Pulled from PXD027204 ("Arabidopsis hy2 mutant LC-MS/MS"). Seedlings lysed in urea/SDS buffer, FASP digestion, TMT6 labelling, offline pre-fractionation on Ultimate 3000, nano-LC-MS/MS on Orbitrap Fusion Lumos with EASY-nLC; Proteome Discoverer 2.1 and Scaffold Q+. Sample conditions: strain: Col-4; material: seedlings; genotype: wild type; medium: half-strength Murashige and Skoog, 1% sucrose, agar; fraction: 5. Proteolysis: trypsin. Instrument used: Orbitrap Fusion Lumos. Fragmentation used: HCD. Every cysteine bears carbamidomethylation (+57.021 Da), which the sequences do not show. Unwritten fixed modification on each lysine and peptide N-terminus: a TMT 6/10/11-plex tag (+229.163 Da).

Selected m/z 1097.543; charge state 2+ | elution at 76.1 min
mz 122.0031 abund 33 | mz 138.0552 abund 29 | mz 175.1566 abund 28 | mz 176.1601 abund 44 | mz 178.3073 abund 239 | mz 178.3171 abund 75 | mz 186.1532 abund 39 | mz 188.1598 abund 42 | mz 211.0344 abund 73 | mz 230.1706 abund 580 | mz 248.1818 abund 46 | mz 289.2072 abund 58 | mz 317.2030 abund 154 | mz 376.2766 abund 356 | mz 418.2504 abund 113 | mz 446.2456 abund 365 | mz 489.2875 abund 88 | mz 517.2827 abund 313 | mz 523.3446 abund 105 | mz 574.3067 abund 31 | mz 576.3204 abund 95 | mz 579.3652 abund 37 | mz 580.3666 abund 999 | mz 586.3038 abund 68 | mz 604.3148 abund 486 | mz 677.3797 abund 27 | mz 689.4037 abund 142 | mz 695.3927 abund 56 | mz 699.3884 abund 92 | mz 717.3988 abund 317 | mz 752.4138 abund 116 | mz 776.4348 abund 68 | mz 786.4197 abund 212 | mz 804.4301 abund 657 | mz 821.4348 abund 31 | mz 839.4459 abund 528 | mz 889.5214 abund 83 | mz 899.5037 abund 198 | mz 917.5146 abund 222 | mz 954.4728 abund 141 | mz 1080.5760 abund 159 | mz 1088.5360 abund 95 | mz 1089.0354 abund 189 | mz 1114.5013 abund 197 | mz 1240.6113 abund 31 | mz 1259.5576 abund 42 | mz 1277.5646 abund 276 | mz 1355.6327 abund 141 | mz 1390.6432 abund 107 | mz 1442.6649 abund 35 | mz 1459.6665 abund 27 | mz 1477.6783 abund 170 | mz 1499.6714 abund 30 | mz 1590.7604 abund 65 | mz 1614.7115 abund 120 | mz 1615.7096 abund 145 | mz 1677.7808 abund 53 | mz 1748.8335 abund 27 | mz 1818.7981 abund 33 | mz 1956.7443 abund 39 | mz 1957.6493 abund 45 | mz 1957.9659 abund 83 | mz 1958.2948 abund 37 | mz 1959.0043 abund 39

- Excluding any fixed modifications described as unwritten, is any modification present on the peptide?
  Negative.

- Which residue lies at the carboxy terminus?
  K, that is, lysine.

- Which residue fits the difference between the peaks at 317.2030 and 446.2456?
  Observed 129.0426, residue mass 129.0426, matched to glutamate (E).

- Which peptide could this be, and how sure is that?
  SEASLSIYCDSGDGFK, probability 99%

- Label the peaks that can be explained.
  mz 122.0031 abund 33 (n/a) | mz 138.0552 abund 29 (n/a) | mz 175.1566 abund 28 (n/a) | mz 176.1601 abund 44 (n/a) | mz 178.3073 abund 239 (n/a) | mz 178.3171 abund 75 (n/a) | mz 186.1532 abund 39 (n/a) | mz 188.1598 abund 42 (n/a) | mz 211.0344 abund 73 (n/a) | mz 230.1706 abund 580 (tag ion) | mz 248.1818 abund 46 (n/a) | mz 289.2072 abund 58 (a1) | mz 317.2030 abund 154 (b1) | mz 376.2766 abund 356 (y1) | mz 418.2504 abund 113 (a2) | mz 446.2456 abund 365 (b2) | mz 489.2875 abund 88 (a3) | mz 517.2827 abund 313 (b3) | mz 523.3446 abund 105 (y2) | mz 574.3067 abund 31 (n/a) | mz 576.3204 abund 95 (a4) | mz 579.3652 abund 37 (n/a) | mz 580.3666 abund 999 (y3) | mz 586.3038 abund 68 (b4-H2O) | mz 604.3148 abund 486 (b4) | mz 677.3797 abund 27 (y4-H2O) | mz 689.4037 abund 142 (a5) | mz 695.3927 abund 56 (y4) | mz 699.3884 abund 92 (b5-H2O) | mz 717.3988 abund 317 (b5) | mz 752.4138 abund 116 (y5) | mz 776.4348 abund 68 (a6) | mz 786.4197 abund 212 (b6-H2O) | mz 804.4301 abund 657 (b6) | mz 821.4348 abund 31 (y6-H2O) | mz 839.4459 abund 528 (y6) | mz 889.5214 abund 83 (a7) | mz 899.5037 abund 198 (b7-H2O) | mz 917.5146 abund 222 (b7) | mz 954.4728 abund 141 (y7) | mz 1080.5760 abund 159 (b8) | mz 1088.5360 abund 95 (precursor-H2O^2) | mz 1089.0354 abund 189 (precursor-NH3^2) | mz 1114.5013 abund 197 (y8) | mz 1240.6113 abund 31 (b9) | mz 1259.5576 abund 42 (y9-H2O) | mz 1277.5646 abund 276 (y9) | mz 1355.6327 abund 141 (b10) | mz 1390.6432 abund 107 (y10) | mz 1442.6649 abund 35 (b11) | mz 1459.6665 abund 27 (y11-H2O) | mz 1477.6783 abund 170 (y11) | mz 1499.6714 abund 30 (n/a) | mz 1590.7604 abund 65 (y12) | mz 1614.7115 abund 120 (b13) | mz 1615.7096 abund 145 (b13 13C) | mz 1677.7808 abund 53 (y13) | mz 1748.8335 abund 27 (y14) | mz 1818.7981 abund 33 (b15) | mz 1956.7443 abund 39 (n/a) | mz 1957.6493 abund 45 (n/a) | mz 1957.9659 abund 83 (n/a) | mz 1958.2948 abund 37 (n/a) | mz 1959.0043 abund 39 (n/a)

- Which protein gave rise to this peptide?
  Tetratricopeptide repeat (TPR)-like superfamily protein (AN1_LOCUS497, A0A654E862), residues 4 to 19; number of other genes with the same peptide: 2.